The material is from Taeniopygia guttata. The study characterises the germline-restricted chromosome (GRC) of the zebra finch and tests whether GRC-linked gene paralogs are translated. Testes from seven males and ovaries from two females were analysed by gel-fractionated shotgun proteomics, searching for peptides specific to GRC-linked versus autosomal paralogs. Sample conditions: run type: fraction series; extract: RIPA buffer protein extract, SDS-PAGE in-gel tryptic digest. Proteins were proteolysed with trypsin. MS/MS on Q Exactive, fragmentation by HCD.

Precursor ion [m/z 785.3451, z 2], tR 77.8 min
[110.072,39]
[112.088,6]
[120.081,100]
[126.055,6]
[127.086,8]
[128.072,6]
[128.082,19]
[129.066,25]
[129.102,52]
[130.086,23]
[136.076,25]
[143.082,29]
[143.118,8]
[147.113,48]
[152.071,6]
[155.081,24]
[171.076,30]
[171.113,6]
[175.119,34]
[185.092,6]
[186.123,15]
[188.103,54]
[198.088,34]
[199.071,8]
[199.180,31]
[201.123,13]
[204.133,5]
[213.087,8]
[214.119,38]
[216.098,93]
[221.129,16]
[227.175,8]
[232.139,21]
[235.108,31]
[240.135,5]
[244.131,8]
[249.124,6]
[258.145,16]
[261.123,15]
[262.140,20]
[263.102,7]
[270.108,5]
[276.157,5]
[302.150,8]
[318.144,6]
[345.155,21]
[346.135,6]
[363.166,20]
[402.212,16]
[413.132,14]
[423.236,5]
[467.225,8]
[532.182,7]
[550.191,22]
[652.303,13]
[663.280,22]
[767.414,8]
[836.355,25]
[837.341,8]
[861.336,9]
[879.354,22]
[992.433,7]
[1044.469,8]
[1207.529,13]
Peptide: NTFSQLSELHC[Trioxidation]DK (very likely, 90%)
Precursor mass error: -1.3 ppm | Explained intensity: 58% | Cleavages seen: 9 of 12 | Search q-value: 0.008 | Observed mass: 1568.676 Da
Fragment matches: 147.113 is y1; 262.140 is y2; 413.132 is y3; 550.191 is y4; 663.280 is y5; 879.354 is y7; 992.433 is y8; 1207.529 is y10; 216.098 is b2; 363.166 is b3; 129.102 is y1-18; 130.086 is y1-17; 244.131 is y2-18; 532.182 is y4-18; 861.336 is y7-18; 198.088 is b2-18; 199.071 is b2-17; 345.155 is b3-18; 346.135 is b3-17; 188.103 is a2; 201.123 is internal LS; 221.129 is internal TF-28; 235.108 is internal FS; 249.124 is internal TF; 467.225 is internal SELH; 110.072 is Imm-H; 120.081 is Imm-F